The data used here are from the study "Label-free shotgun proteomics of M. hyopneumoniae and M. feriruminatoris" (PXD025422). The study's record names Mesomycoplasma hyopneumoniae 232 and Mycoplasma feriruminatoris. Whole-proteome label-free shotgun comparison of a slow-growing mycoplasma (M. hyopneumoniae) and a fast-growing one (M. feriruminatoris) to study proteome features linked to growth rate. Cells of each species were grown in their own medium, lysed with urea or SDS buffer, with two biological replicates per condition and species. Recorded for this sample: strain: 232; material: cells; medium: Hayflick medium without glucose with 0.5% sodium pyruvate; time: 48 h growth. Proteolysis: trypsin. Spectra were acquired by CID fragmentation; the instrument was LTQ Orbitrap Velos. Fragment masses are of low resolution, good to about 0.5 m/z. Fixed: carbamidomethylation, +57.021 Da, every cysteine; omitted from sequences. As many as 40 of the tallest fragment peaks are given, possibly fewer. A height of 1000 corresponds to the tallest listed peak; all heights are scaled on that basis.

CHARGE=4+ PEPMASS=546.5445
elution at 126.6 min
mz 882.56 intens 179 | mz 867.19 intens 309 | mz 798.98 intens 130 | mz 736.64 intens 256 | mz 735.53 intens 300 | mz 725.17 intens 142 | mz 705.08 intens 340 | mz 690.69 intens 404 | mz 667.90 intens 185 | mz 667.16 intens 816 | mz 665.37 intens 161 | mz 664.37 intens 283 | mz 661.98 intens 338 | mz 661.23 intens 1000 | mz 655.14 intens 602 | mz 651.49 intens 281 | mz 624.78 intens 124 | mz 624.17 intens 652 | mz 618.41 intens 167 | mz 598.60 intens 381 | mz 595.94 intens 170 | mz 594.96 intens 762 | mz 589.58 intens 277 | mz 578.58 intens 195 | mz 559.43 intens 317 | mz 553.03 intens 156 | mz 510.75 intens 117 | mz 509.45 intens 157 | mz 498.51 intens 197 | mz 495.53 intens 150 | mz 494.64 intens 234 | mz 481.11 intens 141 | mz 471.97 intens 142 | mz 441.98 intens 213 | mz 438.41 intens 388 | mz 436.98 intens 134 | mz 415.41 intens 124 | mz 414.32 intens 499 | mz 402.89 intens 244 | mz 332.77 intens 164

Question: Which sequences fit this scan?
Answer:
#1 ALEHHSEAIEALFAHIPGLK, near certain

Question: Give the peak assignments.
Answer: 414.32 [y4] | 664.37 [y6] | 332.77 [y6^2] | 735.53 [y7] | 882.56 [y8] | 441.98 [y8^2] | 498.51 [y9^2] | 598.60 [y11^2] | 655.14 [y12^2] | 690.69 [y13^2] | 867.19 [y16^2] | 578.58 [y16^3] | 624.17 [y17^3] | 667.16 [y18^3] | 705.08 [y19^3] | 402.89 [b7^2] | 438.41 [b8^2] | 559.43 [b10^2] | 594.96 [b11^2] | 651.49 [b12^2] | 725.17 [b13^2] | 509.45 [y5-H2O] | 415.41 [y4+i] | 665.37 [y6+i]